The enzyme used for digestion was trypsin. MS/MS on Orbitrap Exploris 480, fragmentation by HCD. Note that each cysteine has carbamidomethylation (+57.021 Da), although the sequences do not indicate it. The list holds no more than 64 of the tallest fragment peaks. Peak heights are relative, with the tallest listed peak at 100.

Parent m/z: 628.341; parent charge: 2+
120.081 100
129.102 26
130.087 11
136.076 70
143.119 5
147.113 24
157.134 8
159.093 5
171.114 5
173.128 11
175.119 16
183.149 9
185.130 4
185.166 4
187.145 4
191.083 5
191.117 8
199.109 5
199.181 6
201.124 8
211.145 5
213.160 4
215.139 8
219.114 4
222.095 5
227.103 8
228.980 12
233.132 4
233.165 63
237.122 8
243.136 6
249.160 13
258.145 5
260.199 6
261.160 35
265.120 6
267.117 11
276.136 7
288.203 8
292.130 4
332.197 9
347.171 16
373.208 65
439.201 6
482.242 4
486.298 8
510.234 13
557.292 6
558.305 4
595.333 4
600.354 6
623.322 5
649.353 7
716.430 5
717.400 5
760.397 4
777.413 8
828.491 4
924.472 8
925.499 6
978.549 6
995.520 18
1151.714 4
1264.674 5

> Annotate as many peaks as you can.
120.081: F immonium
129.102: y1-H2O
130.087: y1-NH3
136.076: Y immonium
147.113: y1
157.134: internal LA-CO
183.149: internal IP-CO
185.130: internal LA
191.117: internal AF-CO
199.109: internal PE-CO
211.145: internal IP
219.114: internal AF
227.103: internal PE
233.165: a2
258.145: y2-H2O
261.160: b2
276.136: internal FQ
292.130: internal QY
332.197: b3
347.171: internal AFQ
373.208: y3
439.201: internal FQY
510.234: internal AFQY
649.353: y5
777.413: y6
995.520: y8

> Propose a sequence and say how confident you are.
FLAFQYIPEK [confident, 99%]

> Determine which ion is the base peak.
It is F immonium at m/z 120.081: the immonium ion of phenylalanine.

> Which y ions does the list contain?
y1, y3, y5, y6 and y8.